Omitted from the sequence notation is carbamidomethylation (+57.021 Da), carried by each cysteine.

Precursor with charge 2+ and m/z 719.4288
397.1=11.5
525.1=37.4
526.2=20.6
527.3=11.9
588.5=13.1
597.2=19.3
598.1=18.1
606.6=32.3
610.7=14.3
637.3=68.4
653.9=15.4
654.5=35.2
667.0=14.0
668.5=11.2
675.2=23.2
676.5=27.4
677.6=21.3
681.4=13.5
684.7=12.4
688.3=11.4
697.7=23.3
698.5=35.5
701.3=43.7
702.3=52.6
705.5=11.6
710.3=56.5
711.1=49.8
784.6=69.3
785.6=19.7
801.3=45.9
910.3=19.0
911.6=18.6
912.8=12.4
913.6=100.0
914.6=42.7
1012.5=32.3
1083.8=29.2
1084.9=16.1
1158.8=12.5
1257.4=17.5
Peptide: ILQAVEFPFLVR[+6.0201] (99%)
Chemical formula: C64[13C]6H110N16O16; Monoisotopic mass: 1436.8487 Da; Precursor mass error: -3.9 ppm; Bonds covered: 7 of 11; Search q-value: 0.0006; From protein: cAMP-dependent protein kinase catalytic subunit beta (Prkacb, P68181); Measured neutral mass: 1436.843 Da; Order not shown by the fragments: P8-L10, V11-R12
Labelled peaks: b5 = 525.1; y10^2+ = 606.6; y5 = 637.3; b6 = 654.5; parent-H2O^2+ = 710.3; y6 = 784.6; y6 isotope = 785.6; b7 = 801.3; y7 = 913.6; y7 isotope = 914.6; y8 = 1012.5; y9 = 1083.8; y9 isotope = 1084.9; b10 = 1158.8

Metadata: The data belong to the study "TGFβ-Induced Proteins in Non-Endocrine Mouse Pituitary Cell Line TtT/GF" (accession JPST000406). organism=Mus musculus. The sample: strain: TtT/GF; material: cultured cells; silac mix: vehicle (light) and TGFβ (heavy); fraction: fraction 11. Protease: trypsin. MS used: LTQ Orbitrap. Expect fragment mass errors of up to 0.5 m/z.